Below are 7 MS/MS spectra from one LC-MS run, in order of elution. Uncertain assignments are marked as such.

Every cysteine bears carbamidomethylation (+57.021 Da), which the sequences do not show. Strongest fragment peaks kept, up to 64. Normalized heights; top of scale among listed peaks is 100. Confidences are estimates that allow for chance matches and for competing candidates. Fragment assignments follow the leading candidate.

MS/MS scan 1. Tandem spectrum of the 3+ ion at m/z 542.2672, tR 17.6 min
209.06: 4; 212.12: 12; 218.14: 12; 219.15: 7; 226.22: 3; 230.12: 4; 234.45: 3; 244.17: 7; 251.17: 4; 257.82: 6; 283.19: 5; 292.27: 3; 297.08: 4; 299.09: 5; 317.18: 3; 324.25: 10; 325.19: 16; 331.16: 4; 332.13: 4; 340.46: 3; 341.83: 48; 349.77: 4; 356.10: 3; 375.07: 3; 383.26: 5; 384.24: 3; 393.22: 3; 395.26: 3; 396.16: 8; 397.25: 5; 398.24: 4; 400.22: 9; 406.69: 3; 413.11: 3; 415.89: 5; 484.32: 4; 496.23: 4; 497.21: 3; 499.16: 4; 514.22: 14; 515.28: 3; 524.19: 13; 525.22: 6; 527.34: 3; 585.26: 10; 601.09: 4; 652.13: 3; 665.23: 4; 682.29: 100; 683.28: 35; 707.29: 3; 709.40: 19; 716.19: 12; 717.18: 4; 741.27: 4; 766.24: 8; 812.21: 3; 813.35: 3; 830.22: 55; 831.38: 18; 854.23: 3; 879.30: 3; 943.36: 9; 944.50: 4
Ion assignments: y(3) at 400.22 | y(4) at 514.22 | y(5) at 585.26 | y(6) at 682.29 | y(6)^2 at 341.83 | b(2) at 209.06 | b(3) at 356.10 | b(4) at 413.11 | b(6) at 601.09 | b(7) at 716.19 | b(8) at 830.22 | b(9) at 943.36 | b(8)-18 at 812.21 | y(4) M+1 at 515.28 | y(6) M+1 at 683.28 | b(7) M+1 at 717.18 | b(8) M+1 at 831.38 | b(9) M+1 at 944.50
First choice: HAM(ox)GTSDNIPANPKR (confident)
Molecular formula: C66H109N23O23S | Calculated mass: 1623.7787 Da | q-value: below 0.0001 | Species: Bacillus subtilis | Observed mass: 1623.780 Da

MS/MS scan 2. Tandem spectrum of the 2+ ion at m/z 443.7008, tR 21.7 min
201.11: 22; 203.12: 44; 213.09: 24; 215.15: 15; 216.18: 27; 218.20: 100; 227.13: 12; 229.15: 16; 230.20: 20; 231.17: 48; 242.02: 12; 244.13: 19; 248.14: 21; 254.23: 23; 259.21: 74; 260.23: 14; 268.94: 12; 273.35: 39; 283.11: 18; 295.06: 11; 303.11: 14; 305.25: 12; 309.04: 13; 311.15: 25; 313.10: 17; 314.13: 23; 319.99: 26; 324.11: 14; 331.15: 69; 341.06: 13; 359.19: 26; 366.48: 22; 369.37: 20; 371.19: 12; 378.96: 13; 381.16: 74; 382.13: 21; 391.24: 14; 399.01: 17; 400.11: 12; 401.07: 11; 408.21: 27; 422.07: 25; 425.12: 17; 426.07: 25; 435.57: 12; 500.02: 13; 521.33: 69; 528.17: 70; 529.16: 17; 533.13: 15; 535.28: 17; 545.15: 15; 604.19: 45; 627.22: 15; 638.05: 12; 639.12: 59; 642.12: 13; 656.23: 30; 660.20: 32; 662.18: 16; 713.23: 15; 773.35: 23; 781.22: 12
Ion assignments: y(2) at 218.20 | y(3) at 381.16 | y(4) at 528.17 | y(5) at 656.23 | b(2) at 231.17 | b(3) at 359.19 | b(2)-18 at 213.09 | b(3)-18 at 341.06 | a(2) at 203.12 | a(3) at 331.15 | y(3) M+1 at 382.13 | y(4) M+1 at 529.16
First choice: DDQFYAK (confident)
Molecular formula: C40H55N9O14 | Calculated mass: 885.3868 Da | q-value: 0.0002 | Species: Bacillus subtilis | Observed mass: 885.387 Da

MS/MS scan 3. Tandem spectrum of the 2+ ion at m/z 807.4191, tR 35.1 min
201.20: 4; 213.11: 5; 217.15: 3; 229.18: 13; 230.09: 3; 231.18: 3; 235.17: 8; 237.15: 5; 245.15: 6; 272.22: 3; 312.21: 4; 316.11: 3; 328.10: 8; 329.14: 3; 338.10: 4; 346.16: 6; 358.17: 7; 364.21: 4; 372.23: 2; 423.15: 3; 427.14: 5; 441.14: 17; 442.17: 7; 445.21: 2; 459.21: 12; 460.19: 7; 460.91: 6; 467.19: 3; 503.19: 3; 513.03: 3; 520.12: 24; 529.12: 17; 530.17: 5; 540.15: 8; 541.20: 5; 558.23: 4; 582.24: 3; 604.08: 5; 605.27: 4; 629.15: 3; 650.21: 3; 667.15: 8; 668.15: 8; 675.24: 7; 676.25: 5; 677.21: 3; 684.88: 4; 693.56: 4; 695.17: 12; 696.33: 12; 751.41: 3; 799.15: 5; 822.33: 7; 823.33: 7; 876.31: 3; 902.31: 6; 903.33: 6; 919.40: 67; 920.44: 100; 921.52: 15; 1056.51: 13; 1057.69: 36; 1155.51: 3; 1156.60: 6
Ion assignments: y(4) at 503.19 | y(6) at 675.24 | y(7) at 822.33 | y(8) at 919.40 | y(9) at 1056.51 | y(9)^2 at 529.12 | y(10) at 1155.51 | b(2) at 229.18 | b(3) at 358.17 | b(4) at 459.21 | b(5) at 558.23 | b(6) at 695.17 | y(8)-17 at 902.31 | b(4)-18 at 441.14 | b(5)-18 at 540.15 | a(2) at 201.20 | a(6) at 667.15 | b(4)-18 M+1 at 442.17
First choice: LDETVHPFATTLNR (confident)
Molecular formula: C71H112N20O23 | Calculated mass: 1612.8209 Da | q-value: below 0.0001 | Species: Bacillus subtilis | Observed mass: 1612.824 Da

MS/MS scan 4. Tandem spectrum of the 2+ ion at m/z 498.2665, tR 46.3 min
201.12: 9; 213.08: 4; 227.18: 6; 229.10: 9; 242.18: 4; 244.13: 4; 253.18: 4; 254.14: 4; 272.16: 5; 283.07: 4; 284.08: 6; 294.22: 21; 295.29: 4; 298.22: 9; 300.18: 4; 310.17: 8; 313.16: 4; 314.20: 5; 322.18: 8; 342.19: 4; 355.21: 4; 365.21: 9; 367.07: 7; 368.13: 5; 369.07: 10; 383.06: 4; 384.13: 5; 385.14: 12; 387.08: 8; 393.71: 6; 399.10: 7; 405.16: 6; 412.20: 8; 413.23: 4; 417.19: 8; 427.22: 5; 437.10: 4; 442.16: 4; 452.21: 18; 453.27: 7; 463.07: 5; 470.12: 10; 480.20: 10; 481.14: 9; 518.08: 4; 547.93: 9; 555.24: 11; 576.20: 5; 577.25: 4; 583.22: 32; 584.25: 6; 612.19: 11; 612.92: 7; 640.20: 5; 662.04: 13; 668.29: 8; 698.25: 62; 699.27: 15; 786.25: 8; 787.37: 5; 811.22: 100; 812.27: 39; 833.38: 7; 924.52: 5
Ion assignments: y(2) at 294.22 | y(3) at 365.21 | y(4) at 452.21 | y(5) at 583.22 | y(6) at 698.25 | y(7) at 811.22 | y(8) at 924.52 | b(3) at 298.22 | b(4) at 413.23 | y(4) M+1 at 453.27 | y(5) M+1 at 584.25 | y(6) M+1 at 699.27 | y(7) M+1 at 812.27
First choice: ALLDMSAFK (confident)
Molecular formula: C45H74N10O13S | Calculated mass: 994.5158 Da | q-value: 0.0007 | Species: Bacillus subtilis | Observed mass: 994.518 Da

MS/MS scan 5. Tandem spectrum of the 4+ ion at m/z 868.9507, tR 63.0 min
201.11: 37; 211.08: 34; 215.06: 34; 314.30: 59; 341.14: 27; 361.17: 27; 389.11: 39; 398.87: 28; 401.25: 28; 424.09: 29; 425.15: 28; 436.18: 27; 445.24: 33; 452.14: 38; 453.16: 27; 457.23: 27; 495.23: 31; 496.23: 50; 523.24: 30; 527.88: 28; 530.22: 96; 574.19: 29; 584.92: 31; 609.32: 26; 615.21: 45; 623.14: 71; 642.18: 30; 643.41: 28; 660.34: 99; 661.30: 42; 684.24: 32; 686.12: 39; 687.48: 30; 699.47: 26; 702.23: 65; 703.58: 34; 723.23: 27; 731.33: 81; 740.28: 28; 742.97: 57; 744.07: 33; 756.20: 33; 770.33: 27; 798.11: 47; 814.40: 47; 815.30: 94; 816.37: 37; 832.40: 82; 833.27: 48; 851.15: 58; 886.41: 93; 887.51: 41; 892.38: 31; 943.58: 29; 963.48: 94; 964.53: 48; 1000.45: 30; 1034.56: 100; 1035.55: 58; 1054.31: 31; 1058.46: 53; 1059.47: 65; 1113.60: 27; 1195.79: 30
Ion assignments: y(3) at 361.17 | y(6) at 660.34 | y(7) at 731.33 | y(8) at 832.40 | y(9) at 963.48 | y(10) at 1034.56 | b(2) at 201.11 | b(4) at 445.24 | b(5) at 574.19 | b(6) at 702.23 | b(7) at 815.30 | b(8) at 886.41 | b(21)^2 at 1058.46 | b(6)-18 at 684.24 | y(6) M+1 at 661.30 | b(7) M+1 at 816.37 | y(8) M+1 at 833.27 | y(9) M+1 at 964.53 | y(10) M+1 at 1035.55
First choice: AEIMEQIAPSGPIYQAGTLSGNPLAMTAGLETLK (probable)
Molecular formula: C152H250N38O50S2 | Calculated mass: 3471.7629 Da | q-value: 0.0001 | Species: Bacillus subtilis | Observed mass: 3471.774 Da

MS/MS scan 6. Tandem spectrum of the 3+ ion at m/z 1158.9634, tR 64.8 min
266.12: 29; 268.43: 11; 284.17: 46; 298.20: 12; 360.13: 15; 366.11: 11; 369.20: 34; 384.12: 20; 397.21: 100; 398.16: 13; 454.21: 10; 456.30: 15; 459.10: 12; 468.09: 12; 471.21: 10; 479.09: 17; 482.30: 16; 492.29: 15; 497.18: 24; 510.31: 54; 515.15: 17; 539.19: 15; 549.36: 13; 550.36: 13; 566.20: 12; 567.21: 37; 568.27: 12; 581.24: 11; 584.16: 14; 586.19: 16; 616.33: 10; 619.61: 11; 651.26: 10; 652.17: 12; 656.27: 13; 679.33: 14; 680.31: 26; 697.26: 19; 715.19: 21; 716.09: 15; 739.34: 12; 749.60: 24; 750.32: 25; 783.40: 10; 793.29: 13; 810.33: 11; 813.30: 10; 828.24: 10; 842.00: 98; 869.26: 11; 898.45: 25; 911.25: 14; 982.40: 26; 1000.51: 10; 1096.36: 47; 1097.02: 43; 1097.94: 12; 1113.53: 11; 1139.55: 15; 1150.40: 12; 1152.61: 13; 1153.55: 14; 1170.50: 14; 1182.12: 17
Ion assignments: y(3) at 360.13 | y(4) at 459.10 | y(10) at 1139.55 | y(14)^2 at 793.29 | y(15)^2 at 842.00 | y(16)^2 at 898.45 | y(20)^2 at 1096.36 | b(6) at 515.15 | b(7) at 586.19 | b(8) at 715.19 | b(9) at 828.24 | b(11) at 1000.51 | b(12) at 1113.53 | b(13) at 1170.50 | b(5)-18 at 384.12 | b(6)-18 at 497.18 | b(8)-18 at 697.26 | b(9)-18 at 810.33 | b(11)-18 at 982.40
First choice: AGATTIAEITALGIPSVLIPSPYVTANHQEVNAR (confident)
Molecular formula: C154H252N42O49 | Calculated mass: 3473.8518 Da | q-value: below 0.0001 | Species: Bacillus subtilis | Observed mass: 3473.868 Da

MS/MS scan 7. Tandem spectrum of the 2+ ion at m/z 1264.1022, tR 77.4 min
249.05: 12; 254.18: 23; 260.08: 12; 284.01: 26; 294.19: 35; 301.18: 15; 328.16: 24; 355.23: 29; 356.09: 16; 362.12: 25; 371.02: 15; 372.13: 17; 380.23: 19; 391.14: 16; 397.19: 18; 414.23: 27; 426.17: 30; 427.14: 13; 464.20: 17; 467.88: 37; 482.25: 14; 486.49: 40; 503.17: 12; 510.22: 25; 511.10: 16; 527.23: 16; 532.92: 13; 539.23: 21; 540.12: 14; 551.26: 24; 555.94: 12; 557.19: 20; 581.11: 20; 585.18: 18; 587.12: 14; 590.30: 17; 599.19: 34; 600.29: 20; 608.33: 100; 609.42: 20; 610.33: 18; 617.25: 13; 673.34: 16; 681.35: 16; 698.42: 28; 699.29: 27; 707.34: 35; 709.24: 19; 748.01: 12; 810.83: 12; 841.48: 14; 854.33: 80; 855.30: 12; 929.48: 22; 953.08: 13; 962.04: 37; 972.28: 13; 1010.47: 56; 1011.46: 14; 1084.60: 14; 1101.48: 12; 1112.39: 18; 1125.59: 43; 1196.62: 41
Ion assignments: y(3) at 380.23 | b(5) at 486.49 | b(6) at 599.19 | b(7) at 698.42 | y(3)-18 at 362.12 | b(3)-18 at 254.18
First choice: ASLVDIVYDSIWGDEENQLM(ox)TI (possible)
Observed mass: 2526.190 Da

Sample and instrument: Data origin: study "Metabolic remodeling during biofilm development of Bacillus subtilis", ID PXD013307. Organism of origin: Bacillus subtilis subsp. subtilis NCIB 3610 = ATCC 6051 = DSM 10. Conditions of this sample: strain: NCIB 3610; material: pellicle biofilm cells; time: 28 h. Digestion enzyme: trypsin. The peptide ions were fragmented by HCD. MS2 resolution: low (0.5 m/z tolerance).